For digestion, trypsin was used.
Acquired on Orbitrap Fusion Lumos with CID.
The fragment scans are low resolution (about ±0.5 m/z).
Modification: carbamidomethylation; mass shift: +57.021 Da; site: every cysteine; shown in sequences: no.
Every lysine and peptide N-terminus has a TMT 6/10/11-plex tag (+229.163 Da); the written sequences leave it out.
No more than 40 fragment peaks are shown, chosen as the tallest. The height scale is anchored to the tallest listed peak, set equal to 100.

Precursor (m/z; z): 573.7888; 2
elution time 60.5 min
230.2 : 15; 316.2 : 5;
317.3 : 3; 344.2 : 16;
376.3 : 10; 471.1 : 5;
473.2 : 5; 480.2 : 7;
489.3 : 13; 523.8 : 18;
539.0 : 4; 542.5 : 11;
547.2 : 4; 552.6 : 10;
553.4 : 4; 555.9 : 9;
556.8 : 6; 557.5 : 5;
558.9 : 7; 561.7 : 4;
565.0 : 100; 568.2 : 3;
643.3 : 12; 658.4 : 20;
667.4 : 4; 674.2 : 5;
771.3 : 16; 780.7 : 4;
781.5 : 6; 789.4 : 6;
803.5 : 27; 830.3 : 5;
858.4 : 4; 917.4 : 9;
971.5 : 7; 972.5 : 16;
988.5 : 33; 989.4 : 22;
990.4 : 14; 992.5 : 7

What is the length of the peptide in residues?
7 residues.

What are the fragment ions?
y3+ at 376.3, y5+ at 667.4, y6+ at 830.3, b2+ at 480.2, b3+ at 643.3, b4+ at 771.3, b5+ at 858.4, b6+ at 972.5, precursor-H2O++ at 565.0

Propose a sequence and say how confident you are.
  SYYQSNR (confidence 0.99)

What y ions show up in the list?
y3, y5 and y6.